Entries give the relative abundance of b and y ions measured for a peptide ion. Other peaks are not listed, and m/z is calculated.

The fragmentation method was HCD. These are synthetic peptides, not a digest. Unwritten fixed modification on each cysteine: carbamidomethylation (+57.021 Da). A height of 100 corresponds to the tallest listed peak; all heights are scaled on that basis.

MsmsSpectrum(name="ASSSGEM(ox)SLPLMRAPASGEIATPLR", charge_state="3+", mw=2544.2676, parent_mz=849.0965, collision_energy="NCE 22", peaks=[(159.076, 3, "b2+"), (175.119, 1, "y1+"), (246.108, 1, "b3+"), (333.140, 2, "b4+"), (385.256, 3, "y3+"), (390.162, 1, "b5+"), (486.303, 3, "y4+"), (519.205, 3, "b6+"), (556.309, 6, "y11++"), (557.341, 5, "y5+"), (591.828, 1, "y12++"), (666.240, 3, "b7+"), (669.878, 11, "y13++"), (682.321, 3, "b13++"), (717.839, 8, "b14++"), (735.398, 7, "y14++"), (753.272, 2, "b8+"), (766.366, 1, "b15++"), (791.940, 2, "y15++"), (799.467, 1, "y7+"), (801.884, 3, "b16++"), (840.467, 100, "y16++"), (845.400, 3, "b17++"), (856.489, 3, "y8+"), (866.356, 11, "b9+"), (897.009, 8, "y17++"), (938.432, 2, "b19++"), (940.525, 13, "y18++"), (943.521, 3, "y9+"), (994.974, 1, "b20++"), (1014.042, 10, "y19++"), (1014.558, 11, "y10+"), (1030.493, 1, "b21++"), (1078.564, 4, "y20++"), (1081.017, 1, "b22++"), (1107.074, 9, "y21++"), (1111.611, 6, "y11+"), (1150.590, 4, "y22++"), (1182.648, 1, "y12+"), (1194.107, 2, "y23++"), (1207.533, 1, "b12+"), (1434.672, 2, "b14+")])

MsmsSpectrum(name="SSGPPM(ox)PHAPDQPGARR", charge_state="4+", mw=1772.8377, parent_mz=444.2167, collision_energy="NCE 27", peaks=[(175.071, 29, "b2+"), (175.119, 6, "y1+"), (278.669, 5, "y5++"), (299.495, 2, "y8+++"), (342.699, 42, "y6++"), (368.860, 4, "y10+++"), (401.211, 9, "y11+++"), (448.738, 19, "y8++"), (450.223, 3, "y12+++"), (459.279, 2, "y4+"), (482.574, 70, "y13+++"), (484.257, 12, "y9++"), (514.925, 82, "y14+++"), (533.932, 100, "y15+++"), (552.786, 4, "y10++"), (556.331, 3, "y5+"), (562.943, 22, "y16+++"), (601.313, 77, "y11++"), (674.831, 7, "y12++"), (684.390, 6, "y6+"), (723.357, 61, "y13++")])

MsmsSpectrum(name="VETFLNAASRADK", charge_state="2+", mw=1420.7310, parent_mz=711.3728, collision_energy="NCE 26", peaks=[(147.113, 17, "y1+"), (229.118, 42, "b2+"), (262.140, 9, "y2+"), (330.166, 29, "b3+"), (333.177, 6, "y3+"), (416.717, 2, "y8++"), (473.259, 7, "y9++"), (477.234, 12, "b4+"), (489.278, 6, "y4+"), (545.288, 3, "b10++"), (546.793, 18, "y10++"), (576.310, 16, "y5+"), (590.318, 11, "b5+"), (597.317, 100, "y11++"), (638.320, 5, "b12++"), (647.347, 29, "y6+"), (661.839, 27, "y12++"), (704.361, 8, "b6+"), (718.384, 32, "y7+"), (775.398, 6, "b7+"), (832.427, 67, "y8+"), (846.436, 1, "b8+"), (945.511, 35, "y9+"), (1089.569, 4, "b10+"), (1092.580, 16, "y10+"), (1160.606, 5, "b11+"), (1193.627, 19, "y11+"), (1275.633, 12, "b12+"), (1322.670, 2, "y12+")])